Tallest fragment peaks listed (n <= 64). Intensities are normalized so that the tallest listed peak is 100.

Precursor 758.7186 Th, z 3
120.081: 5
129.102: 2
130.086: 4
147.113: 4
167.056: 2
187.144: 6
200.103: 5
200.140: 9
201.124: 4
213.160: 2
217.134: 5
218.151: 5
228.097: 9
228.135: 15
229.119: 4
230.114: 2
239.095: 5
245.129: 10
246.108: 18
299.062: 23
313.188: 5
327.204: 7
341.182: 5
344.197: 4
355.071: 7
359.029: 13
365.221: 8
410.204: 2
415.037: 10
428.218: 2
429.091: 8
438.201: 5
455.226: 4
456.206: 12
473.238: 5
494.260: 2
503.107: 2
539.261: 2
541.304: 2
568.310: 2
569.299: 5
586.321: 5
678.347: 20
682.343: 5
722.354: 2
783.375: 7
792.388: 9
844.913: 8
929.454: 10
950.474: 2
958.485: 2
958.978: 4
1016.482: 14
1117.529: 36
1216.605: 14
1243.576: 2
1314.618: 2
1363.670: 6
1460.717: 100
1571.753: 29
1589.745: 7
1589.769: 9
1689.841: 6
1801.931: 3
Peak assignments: 147.113 -> y1; 218.151 -> y2; 365.221 -> y3; 494.260 -> y4; 678.347 -> y6; 792.388 -> y7; 929.454 -> y8; 1016.482 -> y9; 1117.529 -> y10; 1216.605 -> y11; 1363.670 -> y12; 682.343 -> y12^2+; 1460.717 -> y13; 1589.769 -> y14; 844.913 -> y15^2+; 1801.931 -> y16; 958.485 -> y17^2+; 246.108 -> b3; 473.238 -> b5; 586.321 -> b6; 129.102 -> y1-H2O; 130.086 -> y1-NH3; 200.140 -> y2-H2O; 201.124 -> y2-NH3; 722.354 -> y13-NH3^2+; 1571.753 -> y14-H2O; 228.097 -> b3-H2O; 341.182 -> b4-H2O; 455.226 -> b5-H2O; 456.206 -> b5-NH3; 568.310 -> b6-H2O; 569.299 -> b6-NH3; 213.160 -> int LV; 217.134 -> int PF-CO; 228.135 -> int LN; 229.119 -> int VE; 245.129 -> int PF; 327.204 -> int NLV; 344.197 -> int PFV; 120.081 -> F immonium; 958.978 -> y17^2+ isotope
Peptide candidates:
- SGTLNLVEPFVTSHNPSEFAK 99%
Formula: C102H156N26O33
Calculated mass: 2273.1328 Da
Mass error: +0.5 ppm
Protein match: ADP-ribosyl cyclase/cyclic ADP-ribose hydrolase (LOC113505767, A0A7E5WU66)
Protein positions: 759-779
Organism: Trichoplusia ni

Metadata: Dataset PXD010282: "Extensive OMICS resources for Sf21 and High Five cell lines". Species in the dataset: Spodoptera frugiperda and Trichoplusia ni. Cell pellets lysed by sonication in RapiGest, reduced/alkylated, TCA precipitated, LysC/trypsin digested, HLB desalted, offline high-pH RP fractionation into 10 pooled fractions; nanoLC-MS/MS DDA HCD on Orbitrap Fusion Lumos. Sample conditions: strain: High Five; material: cells; extract: tryptic peptides, high pH reversed-phase prefractionated; method: MaxQuant Andromeda peak list, HCD FTMS. Proteins were cut into peptides with trypsin. Charge deconvolution was applied to those fragments whose charge was readable.